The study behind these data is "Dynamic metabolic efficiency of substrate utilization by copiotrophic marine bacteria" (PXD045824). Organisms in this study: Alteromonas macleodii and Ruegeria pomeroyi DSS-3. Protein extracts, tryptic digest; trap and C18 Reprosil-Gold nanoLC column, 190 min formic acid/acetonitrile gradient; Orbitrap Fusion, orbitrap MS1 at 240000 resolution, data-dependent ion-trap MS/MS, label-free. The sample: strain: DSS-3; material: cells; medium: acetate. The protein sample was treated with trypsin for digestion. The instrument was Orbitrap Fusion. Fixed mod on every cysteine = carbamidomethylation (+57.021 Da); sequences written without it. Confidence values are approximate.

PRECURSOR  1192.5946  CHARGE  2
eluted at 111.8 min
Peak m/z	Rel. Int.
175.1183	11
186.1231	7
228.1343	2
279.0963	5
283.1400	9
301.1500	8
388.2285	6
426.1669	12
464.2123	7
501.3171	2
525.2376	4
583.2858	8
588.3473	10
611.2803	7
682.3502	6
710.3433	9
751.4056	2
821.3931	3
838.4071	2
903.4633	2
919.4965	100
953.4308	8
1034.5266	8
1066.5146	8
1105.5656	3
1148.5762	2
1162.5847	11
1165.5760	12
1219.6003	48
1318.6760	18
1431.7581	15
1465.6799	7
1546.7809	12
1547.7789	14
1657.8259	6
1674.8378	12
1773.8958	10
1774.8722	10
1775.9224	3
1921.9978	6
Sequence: GKDYFVQDLVGGADPAYSINVR [99%]
Mass error: -2.6 ppm | Matched intensity: 93% | From protein: Phosphoenolpyruvate carboxykinase (ATP) (pckA, Q5LVJ2) | Residues: 103-124
Peaks accounted for:
- 175.1183: y1
- 186.1231: b2
- 228.1343: internal-VQ
- 279.0963: internal-DY
- 283.1400: b3-H2O
- 301.1500: b3
- 388.2285: y3
- 426.1669: internal-DYF
- 464.2123: b4
- 501.3171: y4
- 583.2858: a5
- 588.3473: y5
- 611.2803: b5
- 682.3502: a6
- 710.3433: b6
- 751.4056: y6
- 838.4071: b7
- 919.4965: y8
- 953.4308: b8
- 1034.5266: y9
- 1066.5146: b9
- 1105.5656: y10
- 1162.5847: y11
- 1165.5760: b10
- 1219.6003: y12
- 1318.6760: y13
- 1431.7581: y14
- 1465.6799: b14
- 1546.7809: y15
- 1547.7789: y15 13C
- 1657.8259: y16-NH3
- 1674.8378: y16
- 1773.8958: y17